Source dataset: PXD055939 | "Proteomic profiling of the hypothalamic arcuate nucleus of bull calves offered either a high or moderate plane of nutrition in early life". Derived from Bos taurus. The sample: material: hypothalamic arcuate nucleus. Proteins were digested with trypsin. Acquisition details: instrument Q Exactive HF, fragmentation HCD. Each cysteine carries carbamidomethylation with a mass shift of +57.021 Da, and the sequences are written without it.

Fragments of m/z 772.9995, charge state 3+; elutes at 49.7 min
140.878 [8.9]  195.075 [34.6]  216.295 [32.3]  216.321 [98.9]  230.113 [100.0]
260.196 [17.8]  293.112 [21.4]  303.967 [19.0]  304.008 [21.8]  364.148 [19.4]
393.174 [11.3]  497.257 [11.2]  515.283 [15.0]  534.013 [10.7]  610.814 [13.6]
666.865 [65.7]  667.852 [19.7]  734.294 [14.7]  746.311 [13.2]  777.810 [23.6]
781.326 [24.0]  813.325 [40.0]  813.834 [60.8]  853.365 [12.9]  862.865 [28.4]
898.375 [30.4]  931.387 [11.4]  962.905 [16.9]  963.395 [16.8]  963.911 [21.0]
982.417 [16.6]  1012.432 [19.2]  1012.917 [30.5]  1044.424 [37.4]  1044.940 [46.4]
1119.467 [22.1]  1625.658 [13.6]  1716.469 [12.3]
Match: TQYEAVASSNM(ox)HEAEEWYR
Chance of being right: 0.99
Calculated mass: 2315.9753 Da; Mass error: +0.6 ppm; Matched intensity: 42%; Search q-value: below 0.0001; Source protein: Glial fibrillary acidic protein (GFAP, Q28115); Protein positions: 236-254; Measured neutral mass: 2315.977 Da
Identified fragments:
140.878 [8.9] [?]  195.075 [34.6] [?]  216.295 [32.3] [?]  216.321 [98.9] [?]  230.113 [100.0] [b2]
260.196 [17.8] [?]  293.112 [21.4] [?]  303.967 [19.0] [?]  304.008 [21.8] [?]  364.148 [19.4] [int(YEA)]
393.174 [11.3] [b3]  497.257 [11.2] [?]  515.283 [15.0] [?]  534.013 [10.7] [?]  610.814 [13.6] [?]
666.865 [65.7] [?]  667.852 [19.7] [?]  734.294 [14.7] [y11++]  746.311 [13.2] [?]  777.810 [23.6] [y12++]
781.326 [24.0] [y13-CH4SO++]  813.325 [40.0] [y13++]  813.834 [60.8] [?]  853.365 [12.9] [y6]  862.865 [28.4] [y14++]
898.375 [30.4] [y15++]  931.387 [11.4] [?]  962.905 [16.9] [y16++]  963.395 [16.8] [?]  963.911 [21.0] [?]
982.417 [16.6] [y7]  1012.432 [19.2] [y17-CH4SO++]  1012.917 [30.5] [?]  1044.424 [37.4] [y17++]  1044.940 [46.4] [?]
1119.467 [22.1] [y8]  1625.658 [13.6] [y13]  1716.469 [12.3] [?]